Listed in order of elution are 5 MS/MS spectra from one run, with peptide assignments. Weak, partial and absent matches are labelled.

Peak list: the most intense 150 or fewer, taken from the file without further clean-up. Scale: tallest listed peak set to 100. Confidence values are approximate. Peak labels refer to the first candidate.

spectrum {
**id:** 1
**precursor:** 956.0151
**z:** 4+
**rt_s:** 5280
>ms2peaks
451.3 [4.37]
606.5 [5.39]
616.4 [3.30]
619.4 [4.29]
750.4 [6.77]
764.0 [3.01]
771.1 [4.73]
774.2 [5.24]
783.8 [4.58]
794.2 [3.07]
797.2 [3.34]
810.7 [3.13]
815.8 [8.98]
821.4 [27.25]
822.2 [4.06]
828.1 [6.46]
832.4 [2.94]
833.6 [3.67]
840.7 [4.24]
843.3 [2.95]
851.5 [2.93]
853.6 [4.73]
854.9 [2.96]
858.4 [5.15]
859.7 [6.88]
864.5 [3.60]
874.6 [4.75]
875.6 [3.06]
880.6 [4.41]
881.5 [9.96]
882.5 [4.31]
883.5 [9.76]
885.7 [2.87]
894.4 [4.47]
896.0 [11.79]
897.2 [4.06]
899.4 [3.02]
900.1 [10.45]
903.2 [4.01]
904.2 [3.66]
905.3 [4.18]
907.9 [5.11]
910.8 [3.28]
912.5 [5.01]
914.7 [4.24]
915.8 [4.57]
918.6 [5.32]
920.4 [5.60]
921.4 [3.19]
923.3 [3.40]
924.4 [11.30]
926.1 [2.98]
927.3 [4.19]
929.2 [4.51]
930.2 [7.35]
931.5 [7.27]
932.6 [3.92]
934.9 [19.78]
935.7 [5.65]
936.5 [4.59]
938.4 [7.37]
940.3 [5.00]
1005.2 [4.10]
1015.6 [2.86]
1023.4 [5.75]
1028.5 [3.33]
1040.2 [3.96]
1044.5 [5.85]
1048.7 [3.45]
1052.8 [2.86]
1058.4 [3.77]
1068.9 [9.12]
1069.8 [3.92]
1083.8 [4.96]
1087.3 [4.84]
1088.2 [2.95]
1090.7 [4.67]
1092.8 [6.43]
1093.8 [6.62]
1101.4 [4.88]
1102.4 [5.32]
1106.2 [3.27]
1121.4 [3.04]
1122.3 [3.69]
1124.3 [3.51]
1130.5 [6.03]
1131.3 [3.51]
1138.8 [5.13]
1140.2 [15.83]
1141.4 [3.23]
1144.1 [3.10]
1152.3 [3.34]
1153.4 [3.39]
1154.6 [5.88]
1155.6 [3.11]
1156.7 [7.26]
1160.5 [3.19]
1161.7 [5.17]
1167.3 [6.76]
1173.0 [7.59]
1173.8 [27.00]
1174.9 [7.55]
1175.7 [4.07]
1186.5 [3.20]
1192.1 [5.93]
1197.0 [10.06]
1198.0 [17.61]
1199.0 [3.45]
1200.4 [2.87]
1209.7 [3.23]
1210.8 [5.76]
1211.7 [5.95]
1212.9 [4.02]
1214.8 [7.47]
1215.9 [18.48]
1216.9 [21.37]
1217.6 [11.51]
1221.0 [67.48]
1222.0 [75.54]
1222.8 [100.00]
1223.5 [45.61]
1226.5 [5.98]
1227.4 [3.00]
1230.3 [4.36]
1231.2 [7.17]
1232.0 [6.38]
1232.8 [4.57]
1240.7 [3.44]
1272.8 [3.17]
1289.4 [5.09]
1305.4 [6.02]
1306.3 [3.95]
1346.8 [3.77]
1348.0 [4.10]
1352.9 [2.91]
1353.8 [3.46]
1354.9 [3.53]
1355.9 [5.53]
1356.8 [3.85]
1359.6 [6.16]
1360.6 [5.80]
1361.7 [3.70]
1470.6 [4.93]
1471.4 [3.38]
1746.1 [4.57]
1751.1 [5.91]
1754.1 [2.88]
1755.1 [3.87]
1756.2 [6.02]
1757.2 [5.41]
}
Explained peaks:
  616.4 y5
  1048.7 y6
  1211.7 y7
  821.4 y15+++
  619.4 b3
  750.4 b4
  881.5 b5
  1028.5 b6
  1359.6 b9
  1068.9 b19+++
  882.5 b5 isotope
  1212.9 y7 isotope
  1360.6 b9 isotope
Best candidate: [TMTpro]-VTNMMFSEDLFNK[TMTpro]NSLEYK[TMTpro]ALEQR as its M+1 isotope 0.98
Mods: a TMTpro tag on the N-terminus, a TMTpro tag on K13 and a TMTpro tag on K19 | Cleavages seen: 8 of 23 | Taxon: Homo sapiens | Residues the ladder does not order: V1-N3, S7-D9, L10-E17, A20-R24

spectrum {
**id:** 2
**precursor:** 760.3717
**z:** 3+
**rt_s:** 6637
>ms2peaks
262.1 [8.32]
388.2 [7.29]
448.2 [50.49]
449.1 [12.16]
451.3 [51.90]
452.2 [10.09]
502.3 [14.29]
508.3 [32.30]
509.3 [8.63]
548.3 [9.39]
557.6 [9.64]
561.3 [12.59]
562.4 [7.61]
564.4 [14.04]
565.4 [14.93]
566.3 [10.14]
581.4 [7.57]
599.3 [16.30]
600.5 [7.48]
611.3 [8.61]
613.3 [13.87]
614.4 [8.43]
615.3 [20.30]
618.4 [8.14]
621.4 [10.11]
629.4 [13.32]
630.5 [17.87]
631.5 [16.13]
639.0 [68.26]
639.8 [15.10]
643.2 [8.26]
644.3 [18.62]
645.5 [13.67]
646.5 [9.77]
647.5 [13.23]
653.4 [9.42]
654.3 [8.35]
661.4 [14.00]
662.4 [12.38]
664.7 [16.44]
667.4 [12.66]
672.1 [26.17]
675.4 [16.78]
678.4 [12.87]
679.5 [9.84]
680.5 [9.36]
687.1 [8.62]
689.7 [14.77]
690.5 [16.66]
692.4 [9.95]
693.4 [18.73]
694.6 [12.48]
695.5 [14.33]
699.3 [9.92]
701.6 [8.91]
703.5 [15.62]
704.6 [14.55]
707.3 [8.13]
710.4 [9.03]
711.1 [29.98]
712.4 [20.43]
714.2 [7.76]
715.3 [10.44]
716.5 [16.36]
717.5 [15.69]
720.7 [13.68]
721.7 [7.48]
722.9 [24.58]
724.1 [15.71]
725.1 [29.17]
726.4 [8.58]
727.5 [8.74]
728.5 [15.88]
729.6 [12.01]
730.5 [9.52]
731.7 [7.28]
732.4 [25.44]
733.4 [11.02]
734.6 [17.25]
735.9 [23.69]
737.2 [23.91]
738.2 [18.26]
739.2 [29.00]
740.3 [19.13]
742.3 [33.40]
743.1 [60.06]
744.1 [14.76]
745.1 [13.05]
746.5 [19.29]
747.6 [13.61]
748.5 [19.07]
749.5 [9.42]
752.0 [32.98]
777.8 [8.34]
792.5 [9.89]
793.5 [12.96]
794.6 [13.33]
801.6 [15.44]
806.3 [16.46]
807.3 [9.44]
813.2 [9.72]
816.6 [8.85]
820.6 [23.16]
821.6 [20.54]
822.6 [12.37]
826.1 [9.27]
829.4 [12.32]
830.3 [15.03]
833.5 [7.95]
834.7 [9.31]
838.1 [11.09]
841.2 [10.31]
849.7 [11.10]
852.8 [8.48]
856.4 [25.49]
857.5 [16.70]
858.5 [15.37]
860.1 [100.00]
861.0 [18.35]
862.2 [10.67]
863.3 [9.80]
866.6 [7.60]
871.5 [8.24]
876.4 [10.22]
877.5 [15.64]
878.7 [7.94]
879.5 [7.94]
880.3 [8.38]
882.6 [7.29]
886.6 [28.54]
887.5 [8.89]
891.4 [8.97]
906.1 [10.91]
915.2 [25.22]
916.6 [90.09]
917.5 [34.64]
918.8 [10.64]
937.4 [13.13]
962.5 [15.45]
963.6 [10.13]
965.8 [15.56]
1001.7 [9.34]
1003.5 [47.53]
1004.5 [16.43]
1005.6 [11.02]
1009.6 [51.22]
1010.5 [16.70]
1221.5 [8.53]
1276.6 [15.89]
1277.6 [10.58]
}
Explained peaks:
  262.1 y2
  448.2 y3
  561.3 y4
  692.4 y5
  806.3 y6
  937.4 y7
  1276.6 y10
  639.0 y10++
  712.4 y11++
  599.3 b2
  856.4 b4
  1003.5 b5
  615.3 b7++
  794.6 b10++
  860.1 b11++
  916.6 b12++
  1009.6 b13++
  449.1 y3 isotope
  600.5 b2 isotope
  807.3 y6 isotope
  857.5 b4 isotope
  1004.5 b5 isotope
  1277.6 y10 isotope
Best candidate: [TMTpro]-MYEQFPELMNMLWSR 0.90
Mods: a TMTpro tag on the N-terminus | Cleavages seen: 10 of 14 | Taxon: Homo sapiens | Cleavage: one end was not made by the enzyme | Residues the ladder does not order: M1-Y2, E3-Q4, P6-E7, S14-R15

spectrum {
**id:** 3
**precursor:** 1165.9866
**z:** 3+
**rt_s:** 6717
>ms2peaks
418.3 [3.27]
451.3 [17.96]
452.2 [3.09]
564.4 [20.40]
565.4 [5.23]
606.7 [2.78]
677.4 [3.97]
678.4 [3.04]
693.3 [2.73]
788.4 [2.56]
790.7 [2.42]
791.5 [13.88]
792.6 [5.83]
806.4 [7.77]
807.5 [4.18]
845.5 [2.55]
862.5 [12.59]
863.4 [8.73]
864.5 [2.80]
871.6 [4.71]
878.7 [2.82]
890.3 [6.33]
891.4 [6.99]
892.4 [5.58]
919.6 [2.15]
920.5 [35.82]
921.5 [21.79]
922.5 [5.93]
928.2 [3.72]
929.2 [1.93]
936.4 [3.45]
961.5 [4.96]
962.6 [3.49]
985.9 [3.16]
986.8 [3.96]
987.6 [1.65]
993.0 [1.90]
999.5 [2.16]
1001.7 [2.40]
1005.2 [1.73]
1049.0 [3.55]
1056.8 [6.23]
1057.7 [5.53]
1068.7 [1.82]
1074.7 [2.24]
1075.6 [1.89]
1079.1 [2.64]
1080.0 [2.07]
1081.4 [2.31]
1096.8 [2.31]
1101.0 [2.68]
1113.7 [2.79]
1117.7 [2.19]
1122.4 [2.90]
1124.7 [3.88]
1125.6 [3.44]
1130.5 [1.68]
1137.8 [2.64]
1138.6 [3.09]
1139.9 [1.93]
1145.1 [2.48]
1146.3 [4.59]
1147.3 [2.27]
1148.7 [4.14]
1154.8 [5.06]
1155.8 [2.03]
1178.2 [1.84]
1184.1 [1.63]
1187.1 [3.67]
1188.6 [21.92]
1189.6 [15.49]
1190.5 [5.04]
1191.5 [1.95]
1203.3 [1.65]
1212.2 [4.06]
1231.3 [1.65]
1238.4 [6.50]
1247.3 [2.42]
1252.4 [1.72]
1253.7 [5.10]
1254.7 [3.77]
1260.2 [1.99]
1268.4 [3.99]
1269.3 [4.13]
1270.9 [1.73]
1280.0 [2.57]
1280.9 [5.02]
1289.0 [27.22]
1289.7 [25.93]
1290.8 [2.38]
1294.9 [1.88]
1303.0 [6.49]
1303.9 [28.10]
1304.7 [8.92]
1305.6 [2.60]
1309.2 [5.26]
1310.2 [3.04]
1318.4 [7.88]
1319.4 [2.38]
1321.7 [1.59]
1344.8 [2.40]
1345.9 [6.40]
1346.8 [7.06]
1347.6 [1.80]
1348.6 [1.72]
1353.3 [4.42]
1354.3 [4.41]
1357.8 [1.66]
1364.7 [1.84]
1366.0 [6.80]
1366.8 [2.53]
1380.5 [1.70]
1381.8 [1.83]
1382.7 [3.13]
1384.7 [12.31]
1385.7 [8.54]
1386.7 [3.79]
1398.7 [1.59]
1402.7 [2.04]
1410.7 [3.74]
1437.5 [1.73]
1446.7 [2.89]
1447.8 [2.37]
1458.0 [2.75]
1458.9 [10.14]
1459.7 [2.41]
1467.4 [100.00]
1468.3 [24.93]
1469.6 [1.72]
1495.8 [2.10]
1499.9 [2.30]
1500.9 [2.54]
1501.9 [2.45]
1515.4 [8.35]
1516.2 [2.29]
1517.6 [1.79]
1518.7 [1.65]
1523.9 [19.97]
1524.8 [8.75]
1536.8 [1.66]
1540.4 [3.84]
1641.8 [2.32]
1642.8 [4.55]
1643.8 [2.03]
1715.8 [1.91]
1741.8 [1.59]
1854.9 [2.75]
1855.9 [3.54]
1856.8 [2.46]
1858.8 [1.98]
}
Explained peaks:
  451.3 y1
  564.4 y2
  677.4 y3
  791.5 y4
  862.5 y5
  961.5 y6
  1124.7 y7
  1253.7 y8
  1641.8 y11
  1289.0 y20++
  1345.9 y21++
  418.3 b1
  693.3 b4
  806.4 b5
  920.5 b6
  1074.7 b8
  1188.6 b9
  1384.7 b11
  1854.9 b15
  845.5 y5-NH3
  788.4 b5-H2O
  452.2 y1 isotope
  565.4 y2 isotope
  792.6 y4 isotope
  863.4 y5 isotope
  921.5 b6 isotope
  962.6 y6 isotope
  1075.6 b8 isotope
  1125.6 y7 isotope
  1189.6 b9 isotope
  1254.7 y8 isotope
  1385.7 b11 isotope
  1855.9 b15 isotope
Best candidate: [TMTpro]-ISTSLNPGNPVNN[Deamidated]QIFLQEYVANLLK[TMTpro] 0.40 or [TMTpro]-ISTSLNPGNPVN[Deamidated]NQIFLQEYVANLLK[TMTpro] 0.30 or [TMTpro]-ISTSLNPGN[Deamidated]PVNNQIFLQEYVANLLK[TMTpro] 0.15
Taxon: Homo sapiens

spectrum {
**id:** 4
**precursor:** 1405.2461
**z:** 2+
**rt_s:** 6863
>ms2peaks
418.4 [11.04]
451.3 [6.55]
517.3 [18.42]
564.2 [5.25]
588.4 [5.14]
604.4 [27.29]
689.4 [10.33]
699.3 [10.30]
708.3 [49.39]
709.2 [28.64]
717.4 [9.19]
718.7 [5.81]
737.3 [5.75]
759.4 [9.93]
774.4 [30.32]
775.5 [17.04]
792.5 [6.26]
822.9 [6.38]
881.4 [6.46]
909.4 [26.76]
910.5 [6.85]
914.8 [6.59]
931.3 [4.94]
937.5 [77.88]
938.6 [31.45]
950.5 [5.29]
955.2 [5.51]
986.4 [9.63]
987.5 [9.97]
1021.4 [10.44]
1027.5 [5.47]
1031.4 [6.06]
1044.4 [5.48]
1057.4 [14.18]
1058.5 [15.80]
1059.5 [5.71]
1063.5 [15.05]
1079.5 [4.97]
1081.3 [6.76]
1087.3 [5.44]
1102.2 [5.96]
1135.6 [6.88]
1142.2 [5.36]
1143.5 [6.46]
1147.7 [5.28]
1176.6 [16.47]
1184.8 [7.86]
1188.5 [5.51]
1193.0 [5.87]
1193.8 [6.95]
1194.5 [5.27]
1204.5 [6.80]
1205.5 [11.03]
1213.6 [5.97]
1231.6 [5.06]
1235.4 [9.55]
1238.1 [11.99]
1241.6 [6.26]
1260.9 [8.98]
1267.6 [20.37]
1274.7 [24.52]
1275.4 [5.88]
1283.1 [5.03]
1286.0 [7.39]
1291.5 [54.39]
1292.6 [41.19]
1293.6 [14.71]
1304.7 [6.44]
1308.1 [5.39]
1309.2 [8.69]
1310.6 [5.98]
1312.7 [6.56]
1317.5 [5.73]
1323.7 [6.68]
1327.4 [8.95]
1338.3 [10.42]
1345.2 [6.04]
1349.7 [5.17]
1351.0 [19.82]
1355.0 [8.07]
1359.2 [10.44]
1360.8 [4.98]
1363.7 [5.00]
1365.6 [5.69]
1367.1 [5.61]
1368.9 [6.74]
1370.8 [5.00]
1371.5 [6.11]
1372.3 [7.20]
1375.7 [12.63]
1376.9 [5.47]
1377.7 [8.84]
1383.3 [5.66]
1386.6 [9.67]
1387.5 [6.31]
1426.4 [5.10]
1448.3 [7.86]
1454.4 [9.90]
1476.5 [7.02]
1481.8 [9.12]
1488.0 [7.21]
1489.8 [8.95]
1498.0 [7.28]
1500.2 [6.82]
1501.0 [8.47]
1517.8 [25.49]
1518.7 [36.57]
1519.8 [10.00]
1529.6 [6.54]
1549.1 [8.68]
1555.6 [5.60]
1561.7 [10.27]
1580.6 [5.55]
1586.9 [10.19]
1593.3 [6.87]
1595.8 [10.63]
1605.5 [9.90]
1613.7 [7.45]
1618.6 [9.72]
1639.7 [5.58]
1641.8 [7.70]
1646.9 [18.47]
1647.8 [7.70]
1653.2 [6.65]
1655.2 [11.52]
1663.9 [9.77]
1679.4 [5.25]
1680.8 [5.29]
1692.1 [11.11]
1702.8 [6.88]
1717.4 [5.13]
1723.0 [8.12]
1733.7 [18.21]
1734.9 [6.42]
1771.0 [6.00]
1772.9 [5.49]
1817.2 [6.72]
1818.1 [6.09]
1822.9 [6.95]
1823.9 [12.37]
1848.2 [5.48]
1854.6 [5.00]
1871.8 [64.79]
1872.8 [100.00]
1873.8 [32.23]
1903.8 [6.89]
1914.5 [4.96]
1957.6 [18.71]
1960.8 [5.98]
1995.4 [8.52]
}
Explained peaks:
  708.3 y6
  986.4 y8
  1057.4 y9
  1204.5 y10
  1291.5 y11
  759.4 y13++
  1871.8 y16
  517.3 b2
  604.4 b3
  717.4 b4
  774.4 b5
  937.5 b6
  1822.9 b14
  1274.7 b9-NH3
  1586.9 b12-H2O
  689.4 a4
  909.4 a6
  1489.8 a11
  1386.6 y12-H2O or b10-H2O
  1517.8 b11 or y13
  709.2 y6 isotope
  775.5 b5 isotope
  938.6 b6 isotope
  1292.6 y11 isotope
Best candidate: [TMTpro]-LVSIGYPQELLSFAYDSTFPTR as its M+1 isotope 0.95
Mods: a TMTpro tag on the N-terminus | Cleavages seen: 11 of 21 | Taxon: Homo sapiens | Residues the ladder does not order: L1-V2, P7-E9, Y15-D16, S17-R22

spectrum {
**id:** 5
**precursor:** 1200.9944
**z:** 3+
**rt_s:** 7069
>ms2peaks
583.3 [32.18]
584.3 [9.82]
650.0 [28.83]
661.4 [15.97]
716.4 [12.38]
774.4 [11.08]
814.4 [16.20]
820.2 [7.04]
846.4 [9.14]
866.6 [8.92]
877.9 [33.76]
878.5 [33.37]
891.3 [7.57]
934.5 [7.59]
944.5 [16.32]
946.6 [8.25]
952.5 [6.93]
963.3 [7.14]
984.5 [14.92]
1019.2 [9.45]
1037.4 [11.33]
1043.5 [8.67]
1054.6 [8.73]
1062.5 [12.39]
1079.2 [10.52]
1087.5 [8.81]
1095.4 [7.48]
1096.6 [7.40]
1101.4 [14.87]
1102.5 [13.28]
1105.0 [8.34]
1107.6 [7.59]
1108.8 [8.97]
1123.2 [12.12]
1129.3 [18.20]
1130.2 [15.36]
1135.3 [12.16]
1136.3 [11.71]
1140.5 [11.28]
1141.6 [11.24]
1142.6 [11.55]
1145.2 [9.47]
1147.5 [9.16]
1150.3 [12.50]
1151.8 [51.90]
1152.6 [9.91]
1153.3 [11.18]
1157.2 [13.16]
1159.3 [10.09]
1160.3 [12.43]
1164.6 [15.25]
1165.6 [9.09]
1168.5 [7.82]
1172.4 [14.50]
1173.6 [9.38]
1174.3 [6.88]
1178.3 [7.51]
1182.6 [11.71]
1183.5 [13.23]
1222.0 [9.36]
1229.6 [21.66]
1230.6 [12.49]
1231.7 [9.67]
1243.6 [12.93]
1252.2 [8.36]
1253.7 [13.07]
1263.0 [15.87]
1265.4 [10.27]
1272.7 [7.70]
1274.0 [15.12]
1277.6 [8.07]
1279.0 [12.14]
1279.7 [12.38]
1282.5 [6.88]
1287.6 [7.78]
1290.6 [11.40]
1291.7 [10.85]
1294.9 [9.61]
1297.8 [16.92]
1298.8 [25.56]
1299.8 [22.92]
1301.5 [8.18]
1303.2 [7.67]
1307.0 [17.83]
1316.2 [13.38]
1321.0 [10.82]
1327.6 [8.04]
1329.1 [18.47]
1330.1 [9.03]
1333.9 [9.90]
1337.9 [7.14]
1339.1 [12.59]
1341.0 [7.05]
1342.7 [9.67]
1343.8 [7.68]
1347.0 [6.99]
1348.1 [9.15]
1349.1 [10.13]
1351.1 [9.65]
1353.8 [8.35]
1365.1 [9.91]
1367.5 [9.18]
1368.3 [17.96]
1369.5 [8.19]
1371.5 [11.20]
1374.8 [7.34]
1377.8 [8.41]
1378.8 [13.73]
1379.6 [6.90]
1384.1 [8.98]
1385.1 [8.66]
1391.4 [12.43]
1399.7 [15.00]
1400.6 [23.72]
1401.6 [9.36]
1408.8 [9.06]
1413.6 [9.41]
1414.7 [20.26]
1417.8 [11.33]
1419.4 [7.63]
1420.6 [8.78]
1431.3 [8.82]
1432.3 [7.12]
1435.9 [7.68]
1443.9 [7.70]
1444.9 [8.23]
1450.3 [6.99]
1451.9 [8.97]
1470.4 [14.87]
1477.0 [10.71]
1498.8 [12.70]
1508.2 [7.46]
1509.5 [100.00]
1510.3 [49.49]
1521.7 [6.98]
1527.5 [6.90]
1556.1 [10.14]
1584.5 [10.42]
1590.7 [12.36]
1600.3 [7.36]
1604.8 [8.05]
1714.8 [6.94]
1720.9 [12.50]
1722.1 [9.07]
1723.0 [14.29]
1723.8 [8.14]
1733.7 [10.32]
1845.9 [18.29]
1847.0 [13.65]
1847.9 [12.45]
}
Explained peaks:
  661.4 y7
  774.4 y8
  944.5 y10
  1043.5 y11
  1229.6 y13
  1342.7 y14
  1845.9 y19
  1054.6 y21++
  1151.8 y23++
  1509.5 y27++
  583.3 b2
  1298.8 b6
  650.0 b6++
  877.9 b10++
  934.5 b11++
  1101.4 b14++
  1413.6 b21++
  1470.4 b22++
  1498.8 b23++
  1377.8 b7-H2O
  584.3 b2 isotope
  1230.6 y13 isotope
  1299.8 b6 isotope
  1343.8 y14 isotope
  1847.0 y19 isotope
Best candidate: [TMTpro]-YDPSVK[TMTpro]PPFDIGFEGIGEVVALGLSASAR as its M+1 isotope 0.99
Mods: a TMTpro tag on the N-terminus and a TMTpro tag on K6 | Cleavages seen: 13 of 28 | Taxon: Homo sapiens | Residues the ladder does not order: Y1-D2, P3-K6, F9-D10, G12-E14, G17-E18, V20-A21, L24-R29

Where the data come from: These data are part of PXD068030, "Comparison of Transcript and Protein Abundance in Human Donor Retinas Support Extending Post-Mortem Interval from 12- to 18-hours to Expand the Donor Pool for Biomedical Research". Taxon: Homo sapiens. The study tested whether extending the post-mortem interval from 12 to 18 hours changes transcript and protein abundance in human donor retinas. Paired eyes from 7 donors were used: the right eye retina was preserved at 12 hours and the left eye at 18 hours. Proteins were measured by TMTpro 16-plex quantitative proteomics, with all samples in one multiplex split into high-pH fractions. The sample: material: retina (macular punch inferior to fovea); mixed in multiplex: post-mortem interval 12 h and 18 h, 7 donors; fraction: high pH fraction 34% acetonitrile. For digestion, trypsin was used. The spectra come from Orbitrap Eclipse, and fragmentation was by CID. MS2 resolution: low (0.5 m/z tolerance).